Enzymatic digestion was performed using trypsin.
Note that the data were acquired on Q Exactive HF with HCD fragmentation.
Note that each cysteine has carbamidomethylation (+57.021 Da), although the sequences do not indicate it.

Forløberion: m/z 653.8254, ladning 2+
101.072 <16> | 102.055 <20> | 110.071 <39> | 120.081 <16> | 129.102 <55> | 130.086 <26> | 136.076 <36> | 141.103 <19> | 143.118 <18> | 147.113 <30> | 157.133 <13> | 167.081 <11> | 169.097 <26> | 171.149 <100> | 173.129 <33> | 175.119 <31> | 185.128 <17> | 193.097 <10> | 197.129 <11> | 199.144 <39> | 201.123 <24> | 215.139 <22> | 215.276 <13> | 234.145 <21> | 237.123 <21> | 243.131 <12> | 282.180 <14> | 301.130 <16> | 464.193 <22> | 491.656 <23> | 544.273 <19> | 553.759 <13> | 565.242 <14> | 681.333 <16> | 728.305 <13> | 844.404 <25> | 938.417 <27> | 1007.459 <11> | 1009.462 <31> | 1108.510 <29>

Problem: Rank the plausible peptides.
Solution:
* VVTYYHYFSK 99%

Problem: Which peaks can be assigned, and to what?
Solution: 110.071 (immonium H), 120.081 (immonium F), 129.102 (y1-H2O), 130.086 (y1-NH3), 136.076 (immonium Y), 147.113 (y1), 171.149 (a2), 173.129 (int. VT-CO), 199.144 (b2), 201.123 (int. VT), 234.145 (y2), 282.180 (b3-H2O), 301.130 (int. YH), 464.193 (int. YYH), 544.273 (y4), 565.242 (int. TYYH), 681.333 (y5), 844.404 (y6), 1007.459 (y7), 1108.510 (y8)

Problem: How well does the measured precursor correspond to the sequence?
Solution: The error is -2.4 ppm, given a calculated m/z of 653.8270.

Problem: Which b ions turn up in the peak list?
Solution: b2.

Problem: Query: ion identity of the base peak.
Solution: It is a2 at m/z 171.149: the first 2 residues (VV), charge 1+, minus CO.

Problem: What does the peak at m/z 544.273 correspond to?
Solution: Assignment for m/z 544.273: y4, i.e. the last 4 residues (YFSK), charge 1+.